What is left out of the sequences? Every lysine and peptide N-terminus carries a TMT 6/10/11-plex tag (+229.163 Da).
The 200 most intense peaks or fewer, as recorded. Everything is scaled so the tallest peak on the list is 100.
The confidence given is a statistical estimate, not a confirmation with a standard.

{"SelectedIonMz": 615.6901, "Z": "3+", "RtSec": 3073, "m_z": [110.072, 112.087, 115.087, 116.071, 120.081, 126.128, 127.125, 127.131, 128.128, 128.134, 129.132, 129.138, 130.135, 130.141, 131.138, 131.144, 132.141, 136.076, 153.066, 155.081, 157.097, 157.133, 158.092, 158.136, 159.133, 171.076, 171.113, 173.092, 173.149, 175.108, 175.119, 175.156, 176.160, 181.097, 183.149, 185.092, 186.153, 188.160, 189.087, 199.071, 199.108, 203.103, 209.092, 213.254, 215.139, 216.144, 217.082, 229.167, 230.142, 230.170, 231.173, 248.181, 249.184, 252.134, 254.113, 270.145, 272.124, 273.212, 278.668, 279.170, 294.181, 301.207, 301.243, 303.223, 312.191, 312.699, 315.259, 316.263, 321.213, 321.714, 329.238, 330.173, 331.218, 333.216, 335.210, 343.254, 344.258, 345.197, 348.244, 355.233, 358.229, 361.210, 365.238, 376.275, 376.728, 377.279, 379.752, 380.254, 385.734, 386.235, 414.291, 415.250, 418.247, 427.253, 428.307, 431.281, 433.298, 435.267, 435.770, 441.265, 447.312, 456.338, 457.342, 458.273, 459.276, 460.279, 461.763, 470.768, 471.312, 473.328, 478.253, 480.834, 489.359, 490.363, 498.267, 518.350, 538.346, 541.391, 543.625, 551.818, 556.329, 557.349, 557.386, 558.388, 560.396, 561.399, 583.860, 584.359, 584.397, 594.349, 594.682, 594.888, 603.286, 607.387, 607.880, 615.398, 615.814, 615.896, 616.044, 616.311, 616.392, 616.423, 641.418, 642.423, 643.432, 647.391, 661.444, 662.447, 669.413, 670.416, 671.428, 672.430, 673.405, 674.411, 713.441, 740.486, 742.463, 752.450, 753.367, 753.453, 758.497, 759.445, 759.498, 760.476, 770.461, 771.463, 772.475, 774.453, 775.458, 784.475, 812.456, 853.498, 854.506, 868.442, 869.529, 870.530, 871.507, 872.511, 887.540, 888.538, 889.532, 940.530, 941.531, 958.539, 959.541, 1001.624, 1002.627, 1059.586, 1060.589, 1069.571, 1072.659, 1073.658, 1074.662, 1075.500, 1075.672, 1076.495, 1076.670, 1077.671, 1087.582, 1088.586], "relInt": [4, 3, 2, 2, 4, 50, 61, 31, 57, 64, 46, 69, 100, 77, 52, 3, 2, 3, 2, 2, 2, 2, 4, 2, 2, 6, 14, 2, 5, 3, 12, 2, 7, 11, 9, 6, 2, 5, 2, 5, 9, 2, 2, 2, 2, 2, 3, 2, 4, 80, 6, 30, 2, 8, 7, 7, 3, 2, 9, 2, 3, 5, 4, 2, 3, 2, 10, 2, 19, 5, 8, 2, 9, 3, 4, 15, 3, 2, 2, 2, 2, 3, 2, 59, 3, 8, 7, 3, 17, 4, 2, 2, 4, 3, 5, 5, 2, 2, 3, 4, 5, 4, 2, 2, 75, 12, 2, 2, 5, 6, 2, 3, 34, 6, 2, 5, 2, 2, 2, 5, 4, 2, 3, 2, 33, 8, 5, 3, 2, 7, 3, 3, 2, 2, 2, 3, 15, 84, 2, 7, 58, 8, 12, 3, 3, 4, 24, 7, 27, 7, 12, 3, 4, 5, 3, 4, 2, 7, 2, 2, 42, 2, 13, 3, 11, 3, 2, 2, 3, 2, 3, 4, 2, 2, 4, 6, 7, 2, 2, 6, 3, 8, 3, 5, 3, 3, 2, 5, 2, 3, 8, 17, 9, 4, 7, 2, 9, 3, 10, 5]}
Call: TQPITTSEPTAIK [99%]
Formula: C76[13C]8H143N17[15N]2O26
Theoretical neutral mass: 1844.0661 Da
Precursor error: -9.5 ppm
Explained intensity: 66%
Backbone bonds with an ion: 12 of 12
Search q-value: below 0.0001
Protein's organism: Equus caballus
Annotation: 126.128 -> reporter, 127.125 -> reporter, 127.131 -> reporter, 128.128 -> reporter, 128.134 -> reporter, 129.132 -> reporter, 129.138 -> reporter, 130.135 -> reporter, 130.141 -> reporter, 131.138 -> reporter, 131.144 -> reporter, 132.141 -> reporter 13C, 155.081 -> TA-H2O internal, 171.076 -> TS-H2O internal, 171.113 -> PT-CO internal, 173.092 -> TA internal, 175.108 -> TT-CO internal, 181.097 -> PT-H2O internal, 185.092 -> TT-H2O internal, 189.087 -> TS internal, 199.071 -> SE-H2O internal, 199.108 -> PT internal, 203.103 -> TT internal, 215.139 -> IT internal, 217.082 -> SE internal, 230.170 -> cleaved tag, 231.173 -> cleaved tag 13C, 252.134 -> PTA-H2O internal, 270.145 -> PTA internal, 294.181 -> PIT-H2O internal, 303.223 -> a1, 312.191 -> PIT internal, 331.218 -> b1, 376.275 -> y1, 377.279 -> y1 13C, 379.752 -> y5++, 380.254 -> y5++ 13C, 431.281 -> a2, 435.267 -> y6-H2O++, 441.265 -> b2-H2O, 459.276 -> b2, 460.279 -> b2 13C, 489.359 -> y2, 490.363 -> y2 13C, 556.329 -> b3, 560.396 -> y3, 561.399 -> y3 13C, 641.418 -> a4, 642.423 -> a4 13C, 643.432 -> y4-H2O, 661.444 -> y4, 662.447 -> y4 13C, 669.413 -> b4, 670.416 -> b4 13C, 740.486 -> y5-H2O, 742.463 -> a5, 752.450 -> b5-H2O, 753.453 -> b5-H2O 13C, 758.497 -> y5, 759.498 -> y5 13C, 770.461 -> b5, 771.463 -> b5 13C, 853.498 -> b6-H2O, 854.506 -> b6-H2O 13C, 869.529 -> y6-H2O, 871.507 -> b6, 872.511 -> b6 13C, 887.540 -> y6, 940.530 -> b7-H2O, 941.531 -> b7-H2O 13C, 958.539 -> b7, 959.541 -> b7 13C, 1059.586 -> a8, 1060.589 -> a8 13C, 1069.571 -> b8-H2O, 1087.582 -> b8, 1088.586 -> b8 13C

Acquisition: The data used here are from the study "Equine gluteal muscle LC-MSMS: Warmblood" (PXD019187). The sample was prepared from Equus caballus. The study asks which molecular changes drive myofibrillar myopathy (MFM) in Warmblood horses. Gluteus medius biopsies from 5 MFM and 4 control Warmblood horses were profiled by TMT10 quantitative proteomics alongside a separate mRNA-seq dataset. Sample conditions: strain: Warmblood; material: gluteus medius muscle; mixed groups: myofibrillar myopathy and control horses in one TMT10 set; extract: RIPA buffer protein extract, tryptic peptides. Protease: trypsin. Measured on Q Exactive HF.